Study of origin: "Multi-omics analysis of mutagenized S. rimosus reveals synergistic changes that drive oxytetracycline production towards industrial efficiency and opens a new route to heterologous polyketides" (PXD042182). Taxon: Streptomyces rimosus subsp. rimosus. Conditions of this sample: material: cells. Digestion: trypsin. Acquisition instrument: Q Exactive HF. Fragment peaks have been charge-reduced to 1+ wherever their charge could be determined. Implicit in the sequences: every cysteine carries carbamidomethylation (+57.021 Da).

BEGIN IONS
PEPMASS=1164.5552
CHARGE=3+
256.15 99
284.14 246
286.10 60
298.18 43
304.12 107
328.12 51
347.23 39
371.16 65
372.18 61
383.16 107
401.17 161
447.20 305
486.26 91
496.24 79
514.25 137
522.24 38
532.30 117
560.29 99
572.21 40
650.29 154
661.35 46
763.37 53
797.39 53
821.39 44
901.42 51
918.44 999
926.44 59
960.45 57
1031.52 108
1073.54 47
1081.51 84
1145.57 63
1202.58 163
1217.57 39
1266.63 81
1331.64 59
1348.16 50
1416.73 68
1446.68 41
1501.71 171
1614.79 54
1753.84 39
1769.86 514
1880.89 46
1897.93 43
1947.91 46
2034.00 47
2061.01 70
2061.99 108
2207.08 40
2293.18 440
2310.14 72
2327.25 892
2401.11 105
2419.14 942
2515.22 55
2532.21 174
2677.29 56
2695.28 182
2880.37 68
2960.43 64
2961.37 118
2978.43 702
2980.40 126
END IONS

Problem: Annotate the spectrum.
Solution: 918.44 (y8), 2419.14 (y22), 2978.43 (y26), 1769.86 (y16), 447.20 (int PWY), 284.14 (int PW), 2695.28 (y24), 2532.21 (y23), 1202.58 (y11), 401.17 (b4), 650.29 (int PDTAHQ), 514.25 (b5), 2961.37 (y26-NH3), 532.30 (y5), 1031.52 (y9), 383.16 (b4-H2O), 304.12 (b3), 2401.11 (y22-H2O), 256.15 (int PW-CO), 560.29 (int LPWY), 486.26 (a5), 1266.63 (y23(2+)), 496.24 (b5-H2O), 2960.43 (y26-H2O), 1145.57 (y10), 286.10 (b3-H2O), 1331.64 (y12), 960.45 (b8), 2677.29 (y24-H2O), 2515.22 (y23-NH3), 797.39 (b7), 901.42 (y8-NH3), 1348.16 (y24(2+)), 1073.54 (b9), 661.35 (y6), 1880.89 (y17-NH3), 821.39 (y7), 298.18 (int SPL), 1897.93 (y17), 2207.08 (y20), 572.21 (int PCENA), 347.23 (y3), 522.24 (int PDTAH)

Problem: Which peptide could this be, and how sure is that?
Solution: TDSPLPWYLPDTAHQPLNNEGNIPCENASLK (prob. 0.99)

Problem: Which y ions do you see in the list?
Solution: y3, y5, y6, y7, y8, y9, y10, y11, y12, y16, y17, y20, y22, y23, y24 and y26.

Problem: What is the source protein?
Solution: Penicillin-binding protein A (pbpA3, A0ABY3Z368), residues 242 to 272.